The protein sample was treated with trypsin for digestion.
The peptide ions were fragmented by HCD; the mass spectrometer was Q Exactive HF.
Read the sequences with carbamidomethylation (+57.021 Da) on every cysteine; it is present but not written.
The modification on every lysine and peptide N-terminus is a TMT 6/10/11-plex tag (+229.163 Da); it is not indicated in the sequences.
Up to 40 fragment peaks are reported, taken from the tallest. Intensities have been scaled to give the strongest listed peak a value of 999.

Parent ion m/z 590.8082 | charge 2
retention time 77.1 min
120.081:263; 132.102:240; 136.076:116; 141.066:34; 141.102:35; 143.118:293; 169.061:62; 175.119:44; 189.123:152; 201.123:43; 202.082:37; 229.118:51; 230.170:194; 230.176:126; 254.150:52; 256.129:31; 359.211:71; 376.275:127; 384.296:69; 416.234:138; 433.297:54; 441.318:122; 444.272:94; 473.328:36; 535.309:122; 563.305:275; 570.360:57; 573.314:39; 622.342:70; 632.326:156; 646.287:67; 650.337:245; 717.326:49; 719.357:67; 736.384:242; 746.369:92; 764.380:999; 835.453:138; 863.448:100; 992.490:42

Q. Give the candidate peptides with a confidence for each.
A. EGFSNVEGI [confident]

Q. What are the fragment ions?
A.
m/z 764.38: b5
m/z 563.31: b3
m/z 120.08: immonium F
m/z 650.34: b4
m/z 736.38: a5
m/z 132.10: y1
m/z 230.17: whole tag
m/z 632.33: b4-18
m/z 189.12: y2
m/z 835.45: a6
m/z 416.23: b2
m/z 535.31: a3
m/z 863.45: b6
m/z 746.37: b5-18
m/z 359.21: b1
m/z 622.34: a4
m/z 229.12: VE internal
m/z 201.12: VE-28 internal
m/z 992.49: b7
m/z 202.08: SN internal

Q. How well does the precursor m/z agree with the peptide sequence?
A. m/z calculated: 590.8060. Resulting error: +3.7 ppm.

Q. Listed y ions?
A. y1 and y2.